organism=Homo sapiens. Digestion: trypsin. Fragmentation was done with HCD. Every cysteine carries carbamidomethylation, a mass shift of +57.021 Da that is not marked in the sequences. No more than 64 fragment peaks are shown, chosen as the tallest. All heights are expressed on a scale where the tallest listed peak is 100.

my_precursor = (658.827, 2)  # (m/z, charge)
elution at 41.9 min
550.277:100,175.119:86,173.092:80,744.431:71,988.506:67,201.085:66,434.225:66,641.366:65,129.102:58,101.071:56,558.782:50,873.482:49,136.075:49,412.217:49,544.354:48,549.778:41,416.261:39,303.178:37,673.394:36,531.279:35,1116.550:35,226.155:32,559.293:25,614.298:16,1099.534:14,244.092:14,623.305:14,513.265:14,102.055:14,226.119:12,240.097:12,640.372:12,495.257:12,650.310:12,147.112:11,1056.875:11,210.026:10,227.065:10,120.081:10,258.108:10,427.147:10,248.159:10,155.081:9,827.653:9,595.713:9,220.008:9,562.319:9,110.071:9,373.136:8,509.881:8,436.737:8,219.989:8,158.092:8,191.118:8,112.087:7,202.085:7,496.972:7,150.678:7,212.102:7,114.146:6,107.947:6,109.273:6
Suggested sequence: AEQDEAEKLQR [0.99]
Modified residues: none
Measured neutral mass: 1315.639 Da
Ions assigned: 175.119 -> y1+, 303.178 -> y2+, 416.261 -> y3+, 544.354 -> y4+, 673.394 -> y5+, 744.431 -> y6+, 873.482 -> y7+, 988.506 -> y8+, 1116.550 -> y9+, 558.782 -> y9++, 623.305 -> y10++, 201.085 -> b2+, 158.092 -> y1-NH3+, 1099.534 -> y9-NH3+, 549.778 -> y9-H2O++, 550.277 -> y9-NH3++, 614.298 -> y10-H2O++, 427.147 -> b4-NH3+, 173.092 -> a2+, 650.310 -> precursor-NH3++, 240.097 -> internal EQ-H2O, 244.092 -> internal QD, 258.108 -> internal EQ, 373.136 -> internal EQD, 101.071 -> Imm-Q, 102.055 -> Imm-E, 112.087 -> Imm-R-NH3